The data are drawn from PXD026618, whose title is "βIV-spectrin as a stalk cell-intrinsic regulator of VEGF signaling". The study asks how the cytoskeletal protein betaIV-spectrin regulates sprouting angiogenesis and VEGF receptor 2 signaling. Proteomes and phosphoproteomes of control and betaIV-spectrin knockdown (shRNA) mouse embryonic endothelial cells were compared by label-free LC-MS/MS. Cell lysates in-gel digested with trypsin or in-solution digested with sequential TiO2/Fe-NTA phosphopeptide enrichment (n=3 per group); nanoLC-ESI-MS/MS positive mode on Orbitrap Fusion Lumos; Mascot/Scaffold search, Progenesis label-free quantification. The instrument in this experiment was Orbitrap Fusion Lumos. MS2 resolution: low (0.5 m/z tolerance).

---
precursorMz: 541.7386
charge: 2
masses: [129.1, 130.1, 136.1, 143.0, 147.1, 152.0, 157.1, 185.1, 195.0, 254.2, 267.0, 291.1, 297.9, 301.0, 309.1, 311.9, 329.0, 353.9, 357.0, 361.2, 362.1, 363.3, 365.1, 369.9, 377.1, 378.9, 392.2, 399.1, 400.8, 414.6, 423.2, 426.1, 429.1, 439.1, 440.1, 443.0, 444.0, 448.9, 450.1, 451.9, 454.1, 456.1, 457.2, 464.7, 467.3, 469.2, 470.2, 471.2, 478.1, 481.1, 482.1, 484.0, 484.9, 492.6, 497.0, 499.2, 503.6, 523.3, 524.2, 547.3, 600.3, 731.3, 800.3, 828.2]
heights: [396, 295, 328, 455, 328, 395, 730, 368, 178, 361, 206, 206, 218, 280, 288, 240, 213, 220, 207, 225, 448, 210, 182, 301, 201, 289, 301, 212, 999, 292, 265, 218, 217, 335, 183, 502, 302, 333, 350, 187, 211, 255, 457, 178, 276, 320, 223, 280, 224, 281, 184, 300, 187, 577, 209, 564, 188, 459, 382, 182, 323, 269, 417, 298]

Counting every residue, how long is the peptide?
Peptide length = 10 residues.

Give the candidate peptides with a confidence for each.
ALS[Phospho]MTHGSAK
Certainty: 0.99

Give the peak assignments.
y1 (147.1) | y4 (362.1) | y5 (499.2) | y6 (600.3) | y7 (731.3) | b2 (185.1) | y1-18 (129.1) | y8-98 (800.3) | y8-98^2+ (400.8) | y9-98^2+ (457.2) | b3-98 (254.2) | a2 (157.1) | precursor-98^2+ (492.6)

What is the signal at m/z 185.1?
Peak m/z 185.1 -> b2: the first 2 residues (AL), charge 1+.

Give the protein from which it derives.
Sodium-dependent phosphate transporter 2 (Slc20a2, Q80UP8), residues 314 to 323.

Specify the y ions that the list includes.
y1, y4, y5, y6 and y7.